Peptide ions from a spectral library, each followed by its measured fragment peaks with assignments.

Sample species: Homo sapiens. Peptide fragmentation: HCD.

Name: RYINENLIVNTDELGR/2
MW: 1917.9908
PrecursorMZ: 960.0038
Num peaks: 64
101.071 5
102.055 5 immonium E
112.087 20 immonium R-NH3
115.087 9
116.071 5
129.102 13
136.076 7 immonium Y
140.082 6
147.113 13
157.108 19 y(1)-H2O+
158.092 19 y(1)-NH3+
172.108 7
175.119 53 y(1)+
200.103 7
215.113 14 y(2)-NH3+
216.098 9 internal-NT
232.140 13 y(2)+
243.109 13
245.077 7 internal-DE
246.181 6
257.124 7
270.181 8
275.150 30
300.130 100
302.154 6
303.112 11
303.145 13 b(2)-NH3+
317.219 12
328.197 10 y(3)-NH3+
345.224 40 y(3)+
346.122 7 internal-TDE
385.220 20
396.189 6
413.214 69
448.258 19
456.257 6 y(4)-H2O+
474.267 85 y(4)+
495.255 6
512.282 49
530.271 6 b(4)-NH3+
547.326 15
631.320 8
643.324 8
648.346 7 a(5)+
659.315 8 b(5)-NH3+
676.338 14 b(5)+
690.341 5 y(6)+
773.357 7 b(6)-NH3+
790.385 16 b(6)+
804.386 13 y(7)+
858.443 6
875.469 8 a(7)+
886.439 8 b(7)-NH3+
903.465 28 b(7)+
916.531 12
988.559 6 a(8)+
999.526 7 b(8)-NH3+
1016.549 35 b(8)+
1087.625 11 a(9)+
1115.622 21 b(9)+
1129.617 5 y(10)+
1243.663 13 y(11)+
1272.562 5
1445.734 13 b(12)+
Confidence: almost certain, 99%

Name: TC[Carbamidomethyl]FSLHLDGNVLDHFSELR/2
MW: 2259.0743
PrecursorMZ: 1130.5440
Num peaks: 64
101.071 8
110.071 40 immonium H
120.081 44 immonium F
129.102 35
130.086 9
136.075 24
138.055 7
138.398 7
143.117 9
147.112 13
167.081 7
169.096 7
169.133 6
175.118 41 y(1)+
181.097 9
201.122 9 internal-SL
213.086 7
217.080 15 internal-SE
242.149 8
248.160 11
250.409 6
251.149 10 internal-LH
262.084 33 b(2)+
288.201 31 y(2)+
310.433 6
314.134 6
318.145 8
346.123 9
353.179 8
366.177 8 internal-HLD
382.975 8
441.142 12
478.174 24 b(4)-H2O+
496.183 9 b(4)+
504.275 8 y(4)+
626.291 8
637.892 25
651.339 7 y(5)+
697.320 38
699.318 14
718.334 29 a(6)+
746.324 36 b(6)+
754.331 10
761.386 9
762.363 7
788.401 100 y(6)+
817.896 11 y(14)-NH3++
826.403 40 y(14)++
859.401 8 b(7)+
903.431 12 y(7)+
913.958 8
926.456 11 y(16)++
974.422 32 b(8)+
999.986 15 y(17)++
1122.029 23 prec-NH3++
1128.078 12
1128.591 61
1230.631 9
1286.653 43 y(11)+
1287.629 27
1401.660 36 y(12)+
1431.383 14
1514.726 40 y(13)+
1651.784 29 y(14)+
Confidence: almost certain, 99%